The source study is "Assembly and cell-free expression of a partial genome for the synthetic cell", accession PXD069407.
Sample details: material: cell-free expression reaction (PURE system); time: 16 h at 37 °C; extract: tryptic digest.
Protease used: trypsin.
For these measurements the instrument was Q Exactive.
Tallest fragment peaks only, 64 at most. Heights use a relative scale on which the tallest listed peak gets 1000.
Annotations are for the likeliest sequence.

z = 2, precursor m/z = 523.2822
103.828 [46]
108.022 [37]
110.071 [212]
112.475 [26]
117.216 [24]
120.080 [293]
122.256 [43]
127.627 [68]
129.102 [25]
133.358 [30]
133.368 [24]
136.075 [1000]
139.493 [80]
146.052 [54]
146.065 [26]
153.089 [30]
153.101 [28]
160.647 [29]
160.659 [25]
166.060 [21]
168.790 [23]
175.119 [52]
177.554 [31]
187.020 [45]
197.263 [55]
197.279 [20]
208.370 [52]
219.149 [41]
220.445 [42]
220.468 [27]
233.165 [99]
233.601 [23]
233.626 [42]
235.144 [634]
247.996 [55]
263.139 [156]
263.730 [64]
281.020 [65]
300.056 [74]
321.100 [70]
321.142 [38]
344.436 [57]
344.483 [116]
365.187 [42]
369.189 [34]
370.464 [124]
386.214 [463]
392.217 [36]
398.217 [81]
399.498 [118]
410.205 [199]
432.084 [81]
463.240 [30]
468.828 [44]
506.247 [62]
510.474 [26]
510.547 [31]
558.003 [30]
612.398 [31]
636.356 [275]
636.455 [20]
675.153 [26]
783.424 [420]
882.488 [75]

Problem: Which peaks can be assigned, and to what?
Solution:
y1 +R 175.119
y4 +GGP 386.214
y6 +IH 636.356
y7 +F 783.424
y7 2+ 392.217
y8 +V 882.488
b2 +YV 263.139
b3 +F 410.205
y4-NH3 369.189
y5-NH3 506.247
a2 235.144
internal FIH 398.217
immonium H 110.071
immonium F 120.080
immonium Y 136.075

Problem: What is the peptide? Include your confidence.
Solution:
- YVFIHGGPR 99%

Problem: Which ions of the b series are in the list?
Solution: b2 and b3.

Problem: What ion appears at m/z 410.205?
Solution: mz=410.205; ion=b3; description=the first 3 residues (YVF), charge 1+

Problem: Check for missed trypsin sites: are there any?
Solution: Zero.

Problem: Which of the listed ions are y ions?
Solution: y1, y4, y6, y7 and y8.